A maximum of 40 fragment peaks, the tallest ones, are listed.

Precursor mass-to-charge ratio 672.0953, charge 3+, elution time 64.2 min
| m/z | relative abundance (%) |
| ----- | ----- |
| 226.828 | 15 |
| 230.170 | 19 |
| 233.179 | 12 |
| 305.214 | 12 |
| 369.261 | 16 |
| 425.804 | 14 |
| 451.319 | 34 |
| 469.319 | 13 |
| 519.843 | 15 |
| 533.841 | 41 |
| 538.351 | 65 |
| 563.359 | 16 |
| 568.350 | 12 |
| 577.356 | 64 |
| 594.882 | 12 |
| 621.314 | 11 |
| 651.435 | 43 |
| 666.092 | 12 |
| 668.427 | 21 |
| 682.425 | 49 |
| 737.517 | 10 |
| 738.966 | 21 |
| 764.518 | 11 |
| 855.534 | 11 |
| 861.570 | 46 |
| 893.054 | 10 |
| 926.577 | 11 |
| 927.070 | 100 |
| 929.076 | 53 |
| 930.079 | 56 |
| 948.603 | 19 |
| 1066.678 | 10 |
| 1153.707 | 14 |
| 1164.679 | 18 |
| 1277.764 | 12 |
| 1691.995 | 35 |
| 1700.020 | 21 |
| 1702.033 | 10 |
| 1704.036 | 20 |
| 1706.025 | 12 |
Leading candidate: [TMTpro]-K[TMTpro]ISESPLLSK[TMTpro]
P(correct): 99%
PTMs: a TMTpro tag on the N-terminus, a TMTpro tag on K1 and a TMTpro tag on K10 | Elemental formula: C73[13C]21H163N15[15N]6O25 | Monoisotopic mass: 2013.2656 Da | Matched intensity: 54% | Protein match: Adventurous gliding motility protein X (aglX, Q6MRA9) | Protein positions: 105-114 | Organism: Bdellovibrio bacteriovorus | Residues the ladder does not order: none
Fragment ions:
ion	m/z
y2	538.35
b5++	577.36
b7++	682.43
y5	861.57
y3	651.44
b4++	533.84
y1	451.32
b8++	738.97
y6	948.60
y8	1164.68
b1++	369.26
b2++	425.80
b5	1153.71
b3++	469.32
b5-H2O++	568.35
y9	1277.76
prec-H2O+++	666.09
cleaved tag	305.21
y4	764.52
b1	737.52
b4	1066.68

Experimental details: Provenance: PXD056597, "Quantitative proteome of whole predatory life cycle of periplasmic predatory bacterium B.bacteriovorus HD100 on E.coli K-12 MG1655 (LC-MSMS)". The sample analysed here came from Bdellovibrio bacteriovorus HD100. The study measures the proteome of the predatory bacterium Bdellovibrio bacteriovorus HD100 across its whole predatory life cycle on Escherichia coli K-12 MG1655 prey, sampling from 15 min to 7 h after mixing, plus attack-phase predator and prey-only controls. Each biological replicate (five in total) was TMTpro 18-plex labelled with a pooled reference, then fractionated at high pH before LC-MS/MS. Experimental condition: strain: HD100 and K-12 MG1655; material: cell pellet; genotype: wild type; medium: Ca/HEPES buffer. Protein digestion was performed with trypsin. Note that the instrument was Orbitrap Fusion Lumos.